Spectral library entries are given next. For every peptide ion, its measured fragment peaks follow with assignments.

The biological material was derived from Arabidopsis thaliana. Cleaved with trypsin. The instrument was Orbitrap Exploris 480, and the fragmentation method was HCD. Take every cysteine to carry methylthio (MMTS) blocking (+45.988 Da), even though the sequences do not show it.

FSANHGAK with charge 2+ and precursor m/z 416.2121
695.317 -> 1
694.330 -> 2
684.345 -> 35 y7
667.321 -> 4 y7-NH3
666.335 -> 3 y7-H2O
650.312 -> 1
614.273 -> 1 b6
597.312 -> 16 y6
597.255 -> 2
580.286 -> 3 y6-NH3
567.290 -> 4
562.272 -> 1
556.252 -> 1
550.632 -> 1
538.238 -> 5
526.277 -> 7 y5
510.243 -> 1
487.138 -> 1
474.210 -> 1
467.203 -> 3
451.207 -> 4
445.947 -> 1
412.232 -> 8 y4
410.181 -> 3 internal SANH
407.208 -> 1 precursor-H2O++
382.184 -> 3
380.170 -> 3 internal ANHG
363.143 -> 1
342.676 -> 9 y7++
323.148 -> 2 internal ANH
299.160 -> 2 y6++
284.150 -> 2
275.173 -> 5 y3
273.138 -> 1
269.620 -> 1
266.125 -> 1 internal HGA
237.125 -> 7
235.109 -> 5 b2
227.296 -> 8
218.151 -> 1 y2
217.098 -> 4 b2-H2O
207.114 -> 15 a2
195.089 -> 2 internal HG
192.103 -> 1
175.121 -> 1
162.092 -> 5
147.114 -> 6 y1
132.260 -> 1
131.082 -> 2
130.087 -> 4 y1-NH3
129.103 -> 5 y1-H2O
120.081 -> 100 immonium F
Estimated confidence: 90%

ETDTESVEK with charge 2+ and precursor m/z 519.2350
993.280 -> 8
960.988 -> 6
924.431 -> 7
908.423 -> 18 y8
899.460 -> 19
828.423 -> 20
807.373 -> 100 y7
789.366 -> 23 y7-H2O
756.614 -> 7
692.348 -> 75 y6
674.339 -> 9 y6-H2O
609.215 -> 10
601.298 -> 15
591.300 -> 81 y5
573.290 -> 23 y5-H2O
540.195 -> 10
514.215 -> 15
501.229 -> 12
462.257 -> 97 y4
444.245 -> 9 y4-H2O
429.163 -> 33 b4-H2O
415.147 -> 11
411.151 -> 30
395.690 -> 9 y7-H2O++ 13C
395.187 -> 9 y7-H2O++
393.143 -> 8
383.158 -> 10
375.225 -> 24 y3
352.198 -> 7
337.672 -> 9 y6-H2O++
337.161 -> 8
336.884 -> 6
328.115 -> 22 b3-H2O
319.919 -> 6
319.153 -> 12
316.152 -> 9 internal ESV
310.104 -> 14
305.650 -> 6
298.142 -> 9 internal ESV-H2O
276.154 -> 47 y2
258.145 -> 48 y2-H2O
240.135 -> 13
231.099 -> 18 b2
227.296 -> 52
217.083 -> 35 internal TD
213.088 -> 52 b2-H2O
209.104 -> 16
203.103 -> 38 a2
199.072 -> 22 internal TD-H2O
195.077 -> 53
189.088 -> 38 internal TD-CO
187.145 -> 9
185.093 -> 83
181.109 -> 12
175.120 -> 9
171.077 -> 8
167.082 -> 20
158.082 -> 22
157.099 -> 8
147.113 -> 55 y1
140.071 -> 79
134.100 -> 7
130.087 -> 29 y1-NH3
129.103 -> 42 y1-H2O
Estimated confidence: 99%

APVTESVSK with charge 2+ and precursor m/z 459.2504
846.457 -> 13 y8
813.424 -> 3
753.281 -> 9
749.405 -> 66 y7
732.400 -> 21
731.393 -> 5 y7-H2O
717.384 -> 4
690.382 -> 5
682.247 -> 4
650.337 -> 100 y6
633.333 -> 46
632.326 -> 5 y6-H2O
595.310 -> 4
549.290 -> 14 y5
546.300 -> 8
540.206 -> 3
514.719 -> 4
514.253 -> 4 internal PVTES
498.257 -> 3 b5
489.231 -> 3
476.249 -> 4
475.253 -> 6
447.232 -> 15
427.221 -> 3 internal PVTE
423.733 -> 63 y8++
420.247 -> 13 y4
417.198 -> 6 internal VTES
414.728 -> 14 y8-H2O++
399.189 -> 8
351.143 -> 3
333.214 -> 5 y3
329.184 -> 4
318.131 -> 4 internal TES
300.119 -> 3 internal TES-H2O
298.177 -> 3 internal PVT
285.156 -> 12
276.156 -> 8
268.167 -> 4 b3
258.146 -> 12
251.052 -> 8
240.135 -> 5
234.145 -> 22 y2
231.098 -> 3 internal TE
227.296 -> 11
226.119 -> 3
223.058 -> 18
221.078 -> 7
216.135 -> 6 y2-H2O
201.088 -> 6
197.129 -> 21 internal PV
187.108 -> 3 internal SV
186.088 -> 18
175.054 -> 14
173.093 -> 7
169.134 -> 47 internal PV-CO
169.098 -> 40 b2
158.093 -> 22
147.113 -> 15 y1
143.118 -> 5
141.103 -> 46 a2
141.066 -> 5
130.087 -> 8 y1-NH3
129.103 -> 22 y1-H2O
126.092 -> 8
Estimated confidence: 99%

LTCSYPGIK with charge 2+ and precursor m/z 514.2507
924.402 -> 5
914.413 -> 39 y8
896.405 -> 4 y8-H2O
845.398 -> 2
813.365 -> 70 y7
795.357 -> 3 y7-H2O
745.449 -> 2
719.141 -> 2
667.257 -> 2
664.367 -> 22 y6
649.249 -> 2
646.360 -> 2 y6-H2O
639.267 -> 3
621.251 -> 2
577.336 -> 13 y5
559.325 -> 2
554.176 -> 3
536.163 -> 2
483.137 -> 2
431.231 -> 2 internal YPGI
430.232 -> 2
414.272 -> 100 y4
396.262 -> 5 y4-H2O
382.091 -> 5
346.127 -> 2 b3-H2O
338.085 -> 2 internal TCS
320.074 -> 2 internal TCS-H2O
318.146 -> 2 internal YPG
317.219 -> 5 y3
296.111 -> 3
268.166 -> 15 internal PGI
260.198 -> 5 y2
253.094 -> 2
251.053 -> 3 internal TC
244.167 -> 2
240.171 -> 9
237.037 -> 2 internal CS
227.296 -> 13
223.057 -> 7 internal TC-CO
215.140 -> 22 b2
201.124 -> 2
197.129 -> 13 b2-H2O
187.145 -> 58 a2
187.134 -> 3
175.120 -> 2
175.054 -> 3
173.129 -> 2
173.093 -> 2
169.134 -> 9
159.092 -> 3
157.134 -> 2
155.082 -> 11 internal PG
152.107 -> 15
147.113 -> 13 y1
143.118 -> 2
142.123 -> 29
136.076 -> 19 immonium Y
130.086 -> 7 y1-NH3
130.066 -> 2
129.103 -> 21 y1-H2O
127.087 -> 2 internal PG-CO
125.108 -> 7
122.009 -> 6
120.081 -> 9
Estimated confidence: 99%